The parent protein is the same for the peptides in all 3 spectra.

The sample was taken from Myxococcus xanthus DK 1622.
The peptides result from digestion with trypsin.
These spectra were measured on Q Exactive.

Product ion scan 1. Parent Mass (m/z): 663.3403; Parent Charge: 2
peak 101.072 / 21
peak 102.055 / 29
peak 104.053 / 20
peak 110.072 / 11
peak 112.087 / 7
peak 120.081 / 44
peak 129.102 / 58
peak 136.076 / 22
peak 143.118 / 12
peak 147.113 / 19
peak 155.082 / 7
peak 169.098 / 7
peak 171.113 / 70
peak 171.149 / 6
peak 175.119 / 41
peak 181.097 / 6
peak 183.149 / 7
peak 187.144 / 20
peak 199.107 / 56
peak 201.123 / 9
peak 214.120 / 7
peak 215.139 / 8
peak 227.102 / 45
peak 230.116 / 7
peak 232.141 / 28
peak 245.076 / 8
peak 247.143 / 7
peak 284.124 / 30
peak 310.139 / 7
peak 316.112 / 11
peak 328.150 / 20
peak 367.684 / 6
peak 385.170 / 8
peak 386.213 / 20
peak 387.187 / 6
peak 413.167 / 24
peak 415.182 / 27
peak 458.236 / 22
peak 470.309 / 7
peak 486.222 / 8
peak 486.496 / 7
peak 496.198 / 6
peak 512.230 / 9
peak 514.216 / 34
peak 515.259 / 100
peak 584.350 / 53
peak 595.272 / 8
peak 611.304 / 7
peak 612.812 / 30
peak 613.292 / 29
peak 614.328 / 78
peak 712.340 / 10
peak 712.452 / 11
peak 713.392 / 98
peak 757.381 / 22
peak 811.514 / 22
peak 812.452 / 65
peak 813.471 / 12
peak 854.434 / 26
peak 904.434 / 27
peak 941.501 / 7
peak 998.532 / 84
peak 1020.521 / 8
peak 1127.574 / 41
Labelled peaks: {"y5": 515.259, "y7": 713.392, "y10": 998.532, "y6": 614.328, "a2": 171.113, "y8": 812.452, "b2": 199.107, "internal PE": 227.102, "y11": 1127.574, "y1": 175.119, "b5": 514.216, "internal PEG": 284.124, "y12^2": 612.812, "b6": 613.292, "imm(E)": 102.055, "y2": 232.141, "internal EGEV": 415.182, "internal PEGE": 413.167, "y4": 458.236, "b3": 328.150, "internal EGE": 316.112, "b7": 712.340, "a5": 486.222, "b4": 385.170, "b6-H2O": 595.272, "b3-H2O": 310.139, "internal PEGEVV": 611.304, "y9": 941.501, "imm(R-NH3)": 112.087, "internal GP": 155.082, "b5-H2O": 496.198, "b2-H2O": 181.097}
Leading candidate: TPEGEVVVGPEGR (0.99)
Further peaks fit a co-eluting peptide: AAAMQPGDDPVVR (2+), giving b3 214.120, y4 470.309, y7 757.381, y8 854.434

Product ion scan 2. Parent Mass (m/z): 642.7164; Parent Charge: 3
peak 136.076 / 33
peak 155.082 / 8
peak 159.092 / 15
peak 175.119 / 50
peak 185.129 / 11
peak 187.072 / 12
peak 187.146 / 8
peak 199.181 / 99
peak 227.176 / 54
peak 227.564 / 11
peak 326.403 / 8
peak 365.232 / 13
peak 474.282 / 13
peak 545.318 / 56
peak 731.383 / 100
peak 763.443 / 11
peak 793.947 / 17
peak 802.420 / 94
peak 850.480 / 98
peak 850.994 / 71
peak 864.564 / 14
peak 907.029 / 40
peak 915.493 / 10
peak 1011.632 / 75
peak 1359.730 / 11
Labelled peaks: {"y6": 731.383, "a2": 199.181, "y15^2": 850.480, "y7": 802.420, "b9": 1011.632, "y4": 545.318, "b2": 227.176, "y1": 175.119, "y16^2": 907.029, "y14^2": 793.947, "imm(W)": 159.092, "b8": 864.564, "y3": 474.282, "internal GE": 187.072, "y12": 1359.730, "internal LA": 185.129, "y8": 915.493}
Leading candidate: ILLARPLSFLAGEAWLR (0.99)

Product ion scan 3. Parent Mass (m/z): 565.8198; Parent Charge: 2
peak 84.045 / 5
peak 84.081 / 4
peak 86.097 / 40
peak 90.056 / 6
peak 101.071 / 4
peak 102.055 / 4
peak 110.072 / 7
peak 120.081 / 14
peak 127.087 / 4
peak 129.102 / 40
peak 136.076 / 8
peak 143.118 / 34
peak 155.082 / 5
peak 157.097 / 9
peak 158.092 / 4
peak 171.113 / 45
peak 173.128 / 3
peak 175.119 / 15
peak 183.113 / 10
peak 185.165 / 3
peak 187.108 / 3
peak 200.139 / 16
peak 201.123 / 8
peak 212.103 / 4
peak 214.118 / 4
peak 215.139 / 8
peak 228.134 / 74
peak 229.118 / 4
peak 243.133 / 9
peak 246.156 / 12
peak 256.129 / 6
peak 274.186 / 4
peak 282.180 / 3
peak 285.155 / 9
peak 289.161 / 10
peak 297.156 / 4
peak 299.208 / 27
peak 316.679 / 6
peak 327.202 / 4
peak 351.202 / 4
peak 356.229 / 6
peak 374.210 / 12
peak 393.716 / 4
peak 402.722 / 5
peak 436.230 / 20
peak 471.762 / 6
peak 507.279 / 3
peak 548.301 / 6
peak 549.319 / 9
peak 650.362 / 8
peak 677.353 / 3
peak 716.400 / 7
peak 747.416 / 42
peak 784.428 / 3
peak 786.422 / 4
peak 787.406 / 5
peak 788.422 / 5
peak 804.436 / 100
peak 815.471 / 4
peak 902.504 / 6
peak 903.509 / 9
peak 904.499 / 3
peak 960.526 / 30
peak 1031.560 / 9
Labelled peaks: {"y8": 804.436, "b3": 228.134, "b2": 171.113, "y7": 747.416, "internal GV-CO": 129.102, "imm(L/I)": 86.097, "a2": 143.118, "y10": 960.526, "a4": 299.208, "y4": 436.230, "a3": 200.139, "y1": 175.119, "imm(F)": 120.081, "y7^2": 374.210, "y3": 289.161, "internal GV": 157.097, "y5": 549.319, "y11": 1031.560, "y9": 903.509, "internal AGVG": 285.155, "y6": 650.362, "internal TL": 215.139, "internal GPT": 256.129, "y10-H2O^2": 471.762, "y6-H2O^2": 316.679, "internal GP": 155.082, "y8-NH3": 787.406, "y8^2": 402.722, "internal GVG": 214.118, "b4": 327.202, "y8-H2O^2": 393.716, "y8-H2O": 786.422, "y1-NH3": 158.092, "internal GP-CO": 127.087, "y11-H2O^2": 507.279}
Leading candidate: VAGVGPTLFGGR (0.99)

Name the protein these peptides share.
Flagellar motor protein (MXAN_4440, Q1D412).

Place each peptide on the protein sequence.
TPEGEVVVGPEGR (277-289), ILLARPLSFLAGEAWLR (554-570), VAGVGPTLFGGR (788-799).

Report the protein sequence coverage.
The coverage comes to 42 of 1198 residues, or 4%.